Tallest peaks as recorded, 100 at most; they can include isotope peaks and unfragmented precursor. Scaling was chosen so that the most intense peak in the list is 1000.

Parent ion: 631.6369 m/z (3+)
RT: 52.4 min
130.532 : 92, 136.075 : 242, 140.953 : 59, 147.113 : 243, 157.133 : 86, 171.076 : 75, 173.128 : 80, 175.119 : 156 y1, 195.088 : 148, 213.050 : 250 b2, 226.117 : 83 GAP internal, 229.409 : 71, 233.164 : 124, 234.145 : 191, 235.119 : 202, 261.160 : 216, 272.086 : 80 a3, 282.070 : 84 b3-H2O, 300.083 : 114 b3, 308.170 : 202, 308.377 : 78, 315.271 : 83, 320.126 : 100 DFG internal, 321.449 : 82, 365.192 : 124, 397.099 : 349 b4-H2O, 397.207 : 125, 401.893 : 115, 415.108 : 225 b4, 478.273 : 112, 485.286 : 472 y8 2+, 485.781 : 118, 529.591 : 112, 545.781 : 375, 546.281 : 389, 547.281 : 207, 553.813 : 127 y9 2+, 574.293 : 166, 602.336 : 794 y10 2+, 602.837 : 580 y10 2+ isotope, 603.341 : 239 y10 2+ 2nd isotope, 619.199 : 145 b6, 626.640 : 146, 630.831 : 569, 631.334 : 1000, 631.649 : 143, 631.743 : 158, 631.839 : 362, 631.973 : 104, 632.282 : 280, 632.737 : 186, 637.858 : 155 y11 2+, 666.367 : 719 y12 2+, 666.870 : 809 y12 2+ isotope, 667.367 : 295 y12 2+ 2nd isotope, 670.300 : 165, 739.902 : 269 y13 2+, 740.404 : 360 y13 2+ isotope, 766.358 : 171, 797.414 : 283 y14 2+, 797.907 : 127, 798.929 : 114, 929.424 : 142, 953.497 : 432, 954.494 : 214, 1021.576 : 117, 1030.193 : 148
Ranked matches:
#1 DN(-17.03)SDFGAPHPQVQSVRR | 75%
Measured neutral mass: 1891.889 Da

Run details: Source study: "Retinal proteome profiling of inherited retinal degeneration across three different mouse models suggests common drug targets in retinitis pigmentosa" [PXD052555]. Sample from Mus musculus. The peptides come from proteins digested with trypsin. MS/MS on Q Exactive, fragmentation by HCD.